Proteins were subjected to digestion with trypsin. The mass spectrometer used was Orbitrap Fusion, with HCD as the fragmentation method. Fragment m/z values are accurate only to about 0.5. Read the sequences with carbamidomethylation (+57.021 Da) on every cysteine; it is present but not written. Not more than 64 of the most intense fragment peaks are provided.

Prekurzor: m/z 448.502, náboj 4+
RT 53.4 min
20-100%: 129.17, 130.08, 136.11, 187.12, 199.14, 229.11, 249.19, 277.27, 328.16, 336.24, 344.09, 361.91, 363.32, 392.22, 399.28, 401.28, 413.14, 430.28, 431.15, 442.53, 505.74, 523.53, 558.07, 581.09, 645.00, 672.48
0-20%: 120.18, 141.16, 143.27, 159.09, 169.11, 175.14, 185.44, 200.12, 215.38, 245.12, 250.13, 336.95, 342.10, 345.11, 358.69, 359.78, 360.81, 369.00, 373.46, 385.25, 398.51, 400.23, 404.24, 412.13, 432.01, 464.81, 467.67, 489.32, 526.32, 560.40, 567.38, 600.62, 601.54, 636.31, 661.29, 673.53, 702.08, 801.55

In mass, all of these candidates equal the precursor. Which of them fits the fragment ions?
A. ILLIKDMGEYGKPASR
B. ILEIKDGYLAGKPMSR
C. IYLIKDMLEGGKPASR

Best fit: C
Number of matched b and y ions: 9 for A, 9 for B and 17 for C.

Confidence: 99%
Fragment annotation:
  136.11 immonium Y
  175.14 y1
  249.19 a2
  277.27 b2
  336.95 y7++
  401.28 y8++
  430.28 y4
  431.15 y4 isotope
  505.74 y14+++
  523.53 y10++
  560.40 b9++ or y15+++
  581.09 y11++
  645.00 y12++
  672.48 y7
  673.53 y7 isotope
  801.55 y8